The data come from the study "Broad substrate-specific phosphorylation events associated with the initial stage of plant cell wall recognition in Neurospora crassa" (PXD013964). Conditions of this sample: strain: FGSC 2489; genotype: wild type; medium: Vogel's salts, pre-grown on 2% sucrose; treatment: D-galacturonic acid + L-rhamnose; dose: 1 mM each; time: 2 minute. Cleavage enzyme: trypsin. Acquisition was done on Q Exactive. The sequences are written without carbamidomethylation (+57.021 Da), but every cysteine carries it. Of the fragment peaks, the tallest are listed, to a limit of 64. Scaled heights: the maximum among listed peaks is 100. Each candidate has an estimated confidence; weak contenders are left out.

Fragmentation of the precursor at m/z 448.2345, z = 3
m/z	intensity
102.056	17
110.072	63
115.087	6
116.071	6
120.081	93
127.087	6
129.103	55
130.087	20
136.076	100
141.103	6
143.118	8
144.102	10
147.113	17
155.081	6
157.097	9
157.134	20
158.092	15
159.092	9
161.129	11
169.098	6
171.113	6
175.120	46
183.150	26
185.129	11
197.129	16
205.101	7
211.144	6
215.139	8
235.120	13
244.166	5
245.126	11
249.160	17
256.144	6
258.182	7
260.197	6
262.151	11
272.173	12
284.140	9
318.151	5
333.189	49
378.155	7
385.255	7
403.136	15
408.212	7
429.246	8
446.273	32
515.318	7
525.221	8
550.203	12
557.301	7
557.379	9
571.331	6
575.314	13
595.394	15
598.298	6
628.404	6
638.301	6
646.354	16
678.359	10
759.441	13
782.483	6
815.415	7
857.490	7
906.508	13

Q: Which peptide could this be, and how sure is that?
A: NGGAHFLAEIASR (confidence 99%)

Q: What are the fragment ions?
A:
102.056,immonium E
110.072,immonium H
120.081,immonium F
158.092,y1-NH3
175.120,y1
245.126,y2-NH3
262.151,y2
333.189,y3
429.246,y4-NH3
446.273,y4
557.301,y5-H2O
575.314,y5
646.354,y6
759.441,y7
906.508,y8

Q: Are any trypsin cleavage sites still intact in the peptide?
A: None present.

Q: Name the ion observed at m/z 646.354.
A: The identity of the m/z 646.354 peak is y6: the last 6 residues (AEIASR), charge 1+.

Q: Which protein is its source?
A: Vacuolar protein sorting-associated protein 27 (vps27, Q7RZJ2), residues 77 to 89.